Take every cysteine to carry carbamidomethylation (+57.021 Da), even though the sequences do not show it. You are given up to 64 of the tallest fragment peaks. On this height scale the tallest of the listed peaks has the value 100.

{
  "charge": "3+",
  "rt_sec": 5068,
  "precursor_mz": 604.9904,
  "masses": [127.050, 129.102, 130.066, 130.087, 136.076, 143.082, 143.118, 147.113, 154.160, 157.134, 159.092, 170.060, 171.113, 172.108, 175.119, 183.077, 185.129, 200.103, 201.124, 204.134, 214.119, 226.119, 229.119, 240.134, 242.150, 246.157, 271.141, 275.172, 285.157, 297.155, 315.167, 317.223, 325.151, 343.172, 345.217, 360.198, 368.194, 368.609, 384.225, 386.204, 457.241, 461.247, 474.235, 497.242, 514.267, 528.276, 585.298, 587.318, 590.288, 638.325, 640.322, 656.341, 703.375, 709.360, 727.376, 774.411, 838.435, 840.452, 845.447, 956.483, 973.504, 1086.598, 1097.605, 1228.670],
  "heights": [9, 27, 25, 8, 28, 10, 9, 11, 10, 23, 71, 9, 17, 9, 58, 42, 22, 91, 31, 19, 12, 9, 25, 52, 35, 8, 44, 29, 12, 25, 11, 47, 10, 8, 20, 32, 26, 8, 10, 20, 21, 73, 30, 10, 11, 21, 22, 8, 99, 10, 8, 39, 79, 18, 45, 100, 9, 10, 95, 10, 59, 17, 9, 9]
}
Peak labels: 175.119 y1 +R, 246.157 y2 +A, 360.198 y4 +GG, 461.247 y5 +T, 590.288 y6 +E, 703.375 y7 +I, 774.411 y8 +A, 845.447 y9 +A, 973.504 y10 +Q, 1086.598 y11 +L, 1228.670 y13 +AA, 200.103 b2 +AQ, 271.141 b3 +A, 514.267 b6 +ATA, 585.298 b7 +A, 656.341 b8 +A, 727.376 b9 +A, 840.452 b10 +L, 343.172 y4-NH3, 956.483 y10-NH3, 183.077 b2-NH3, 325.151 b4-NH3, 497.242 b6-NH3, 638.325 b8-H2O, 709.360 b9-H2O, 172.108 a2, 143.082 AA internal, 157.134 AL-CO internal, 185.129 AL internal, 214.119 AAA internal, 242.150 LQ internal, 285.157 AAAA internal, 315.167 AATA internal, 384.225 AALQ internal
Call: AQAATAAAALQAAIETGGAR (confidence 0.99)
Modified residues: none | Molecular formula: C75H129N25O27 | Theoretical neutral mass: 1811.9490 Da | Explained intensity: 64% | Protein match: Phage tail protein (Pden_1996, A1B3J4) | Position in protein: 367-386 | Protein's organism: Paracoccus denitrificans | Measured neutral mass: 1811.949 Da

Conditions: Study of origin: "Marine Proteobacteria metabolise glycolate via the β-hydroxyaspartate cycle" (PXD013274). Taxon: Paracoccus denitrificans PD1222. Enzyme used for proteolysis: trypsin. Spectra were acquired on Q Exactive.